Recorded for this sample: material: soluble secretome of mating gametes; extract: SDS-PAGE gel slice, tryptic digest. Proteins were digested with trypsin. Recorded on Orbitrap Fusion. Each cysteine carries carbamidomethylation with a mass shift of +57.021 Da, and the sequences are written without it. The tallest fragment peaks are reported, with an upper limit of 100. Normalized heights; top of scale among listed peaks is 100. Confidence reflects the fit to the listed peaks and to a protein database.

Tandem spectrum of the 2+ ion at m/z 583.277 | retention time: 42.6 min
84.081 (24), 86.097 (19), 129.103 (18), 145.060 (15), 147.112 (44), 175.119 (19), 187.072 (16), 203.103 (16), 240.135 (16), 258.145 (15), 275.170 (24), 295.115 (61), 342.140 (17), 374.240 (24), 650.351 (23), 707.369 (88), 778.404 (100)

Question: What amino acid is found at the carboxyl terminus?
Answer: Lysine (K).

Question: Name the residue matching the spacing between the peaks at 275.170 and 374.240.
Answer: The observed gap, 99.070, agrees with the residue mass of valine (V), 99.068.

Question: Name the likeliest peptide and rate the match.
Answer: GGSGEAGFEVQK (99%)

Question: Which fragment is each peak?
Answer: 84.081 (K-NH3 immonium); 129.103 (y1-H2O); 145.060 (internal-GS); 147.112 (y1); 187.072 (internal-GE); 258.145 (y2-NH3); 275.170 (y2); 374.240 (y3); 650.351 (y5); 707.369 (y6); 778.404 (y7)